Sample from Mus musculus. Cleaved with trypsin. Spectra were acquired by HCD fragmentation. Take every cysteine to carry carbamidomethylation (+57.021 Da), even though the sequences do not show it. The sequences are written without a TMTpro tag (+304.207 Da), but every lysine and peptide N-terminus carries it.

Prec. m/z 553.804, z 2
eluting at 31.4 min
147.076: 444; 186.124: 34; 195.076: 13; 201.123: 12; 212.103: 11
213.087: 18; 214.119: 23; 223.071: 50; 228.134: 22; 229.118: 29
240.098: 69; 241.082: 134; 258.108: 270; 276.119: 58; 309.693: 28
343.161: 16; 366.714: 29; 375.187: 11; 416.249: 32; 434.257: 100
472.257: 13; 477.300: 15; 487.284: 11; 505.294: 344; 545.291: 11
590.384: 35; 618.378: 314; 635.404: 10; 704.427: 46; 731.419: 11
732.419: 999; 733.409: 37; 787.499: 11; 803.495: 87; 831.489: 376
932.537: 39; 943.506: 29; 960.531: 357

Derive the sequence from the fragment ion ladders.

Given a precursor m/z of 553.804 and a charge of 2+, the neutral mass equals 1105.593 Da.

y series, C-terminal end first, starting from the mass of water plus a proton (19.018):
y1 147.076: +128.058 = Q
y2 276.119: +129.043 = E
y3 375.187: +99.068 = V
Last y ion to whole peptide (MH+): 731.41 = a gap, not read here

b-ion series, N-terminus onward, starting at 1.007 (a proton):
b1 434.257: +433.250 = E with the terminal +304.21
b2 505.294: +71.037 = A
b3 618.378: +113.084 = L/I
b4 732.419: +114.041 = N
b5 831.489: +99.070 = V
b6 960.531: +129.042 = E
Final b -> MH+ less water: 128.06 = Q

The peptide comes out as EAINVEQ, calculated mass 1105.594 Da. Telling L from I takes more than these masses.

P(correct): 0.99
Matched peaks:
147.076 y1
186.124 NV-28 internal
201.123 VE-28 internal
214.119 NV internal
228.134 IN internal
229.118 VE internal
258.108 y2-18
276.119 y2
343.161 NVE internal
375.187 y3
434.257 b1
477.300 a2
487.284 b2-18
505.294 b2
545.291 parent-17(2+)
590.384 a3
618.378 b3
704.427 a4
732.419 b4
803.495 a5
831.489 b5
932.537 a6
943.506 b6-17
960.531 b6